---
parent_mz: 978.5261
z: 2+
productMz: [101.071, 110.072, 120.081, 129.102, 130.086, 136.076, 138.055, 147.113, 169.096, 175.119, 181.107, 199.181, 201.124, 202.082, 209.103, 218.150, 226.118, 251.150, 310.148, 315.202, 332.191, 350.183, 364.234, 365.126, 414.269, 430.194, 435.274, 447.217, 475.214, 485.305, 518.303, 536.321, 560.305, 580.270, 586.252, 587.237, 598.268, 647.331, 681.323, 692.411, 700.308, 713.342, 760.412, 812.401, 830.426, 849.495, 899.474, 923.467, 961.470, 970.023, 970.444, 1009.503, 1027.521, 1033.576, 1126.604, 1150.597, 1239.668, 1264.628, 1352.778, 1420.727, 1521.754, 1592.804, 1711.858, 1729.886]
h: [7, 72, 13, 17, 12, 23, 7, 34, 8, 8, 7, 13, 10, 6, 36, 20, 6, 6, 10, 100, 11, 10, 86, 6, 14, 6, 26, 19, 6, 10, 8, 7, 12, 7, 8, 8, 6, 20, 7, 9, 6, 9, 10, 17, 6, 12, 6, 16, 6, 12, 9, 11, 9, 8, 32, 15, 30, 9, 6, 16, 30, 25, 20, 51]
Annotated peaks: 147.113 y(1) | 218.150 y(2) | 332.191 y(3) | 447.217 y(4) | 560.305 y(5) | 647.331 y(6) | 760.412 y(7) | 923.467 y(8) | 1150.597 y(11) | 1264.628 y(12) | 1420.727 y(14) | 1592.804 y(16) | 1729.886 y(17) | 364.234 b(3) | 435.274 b(4) | 536.321 b(5) | 692.411 b(7) | 1033.576 b(11) | 129.102 y(1)-H2O | 130.086 y(1)-NH3 | 201.124 y(2)-NH3 | 430.194 y(4)-NH3 | 1711.858 y(17)-H2O | 518.303 b(5)-H2O | 199.181 a(2) | 970.023 prec-NH3++ | 181.107 internal HA-CO | 209.103 internal HA | 251.150 internal LH | 310.148 internal HAT | 110.072 Imm-H | 136.076 Imm-Y
Best candidate: ILHATGVNGGIYLSIDNAK [very likely]
Mods: none; Elemental formula: C87H142N24O27; Monoisotopic mass: 1955.0476 Da; Precursor error: -5.1 ppm; Share of listed intensity explained: 60%; Bonds covered: 14 of 18; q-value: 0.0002; Observed mass: 1955.038 Da

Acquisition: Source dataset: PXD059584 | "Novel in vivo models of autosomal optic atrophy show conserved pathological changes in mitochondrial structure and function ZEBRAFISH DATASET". The biological source of the sample is Danio rerio. Peptides were produced with trypsin as the protease. The peptides were measured on Q Exactive. Processing: isotope clusters collapsed and converted to charge 1; other peaks left as measured.